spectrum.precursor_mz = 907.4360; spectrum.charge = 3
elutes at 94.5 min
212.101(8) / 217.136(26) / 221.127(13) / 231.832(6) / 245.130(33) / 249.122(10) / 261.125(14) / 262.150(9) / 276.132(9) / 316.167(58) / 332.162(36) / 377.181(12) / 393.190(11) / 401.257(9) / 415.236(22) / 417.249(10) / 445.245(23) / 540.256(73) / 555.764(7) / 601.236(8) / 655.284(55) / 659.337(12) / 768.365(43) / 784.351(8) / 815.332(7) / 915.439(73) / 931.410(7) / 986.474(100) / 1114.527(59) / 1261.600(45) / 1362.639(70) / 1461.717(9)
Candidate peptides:
* IM[Oxidation]AIVDPNNSGMVTFQAFIDFMSR - 99%
Chemical formula: C120H186N30O36S3
Monoisotopic mass: 2719.2808 Da
Error: +2.0 ppm
Explained intensity: 79%
Backbone bonds with an ion: 15 of 23
Labelled peaks: y8 986.474, y4 540.256, y7 915.439, y11 1362.639, y9 1114.527, y5 655.284, y10 1261.600, y6 768.365, b3 332.162, b4 445.245, b2 261.125, internal-TF-CO 221.127, b6 659.337, internal-TFQ 377.181, y3 393.190, a4 417.249, internal-TF 249.122, internal-FQ 276.132, y2 262.150, y12 1461.717, internal-PNNSGM 601.236, internal-PN 212.101

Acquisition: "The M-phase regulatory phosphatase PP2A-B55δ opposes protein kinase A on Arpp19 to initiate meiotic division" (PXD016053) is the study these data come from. The specimen is from Xenopus laevis. Proteolysis: trypsin. Instrument | Q Exactive Plus.